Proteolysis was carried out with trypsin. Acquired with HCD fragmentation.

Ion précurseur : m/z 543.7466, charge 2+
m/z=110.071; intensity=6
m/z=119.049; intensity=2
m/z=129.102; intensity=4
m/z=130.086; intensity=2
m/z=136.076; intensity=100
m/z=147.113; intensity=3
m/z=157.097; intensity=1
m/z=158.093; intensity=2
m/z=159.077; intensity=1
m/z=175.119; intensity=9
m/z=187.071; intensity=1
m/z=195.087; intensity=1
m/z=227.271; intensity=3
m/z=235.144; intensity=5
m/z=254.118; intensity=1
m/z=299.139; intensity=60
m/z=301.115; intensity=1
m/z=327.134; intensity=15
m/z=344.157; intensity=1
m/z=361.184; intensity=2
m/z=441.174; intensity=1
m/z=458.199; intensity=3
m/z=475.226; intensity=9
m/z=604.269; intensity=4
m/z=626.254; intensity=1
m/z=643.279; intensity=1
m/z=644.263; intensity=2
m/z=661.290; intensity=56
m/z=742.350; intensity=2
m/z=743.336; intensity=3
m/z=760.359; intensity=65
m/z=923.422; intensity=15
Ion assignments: 136.08 Imm-Y | 760.36 y(7) | 299.14 a(2) | 661.29 y(6) | 327.13 b(2) | 923.42 y(8) | 175.12 y(1) | 475.23 y(4) | 604.27 y(5) | 129.10 internal VG-CO | 458.20 y(4)-NH3 | 743.34 y(7)-NH3 | 644.26 y(6)-NH3 | 361.18 y(3) | 158.09 y(1)-NH3 | 742.35 y(7)-H2O | 344.16 y(3)-NH3 | 643.28 y(6)-H2O | 187.07 internal GE | 301.12 internal GEN | 159.08 internal GE-CO | 157.10 internal VG
Proposed sequence: YYVGENGER, 99%
Modified residues: none
Cleavages seen: 7 of 8
Measured neutral mass: 1085.479 Da
Specificity: one end was not made by the enzyme
Order not fixed by the main ion series: G7-E8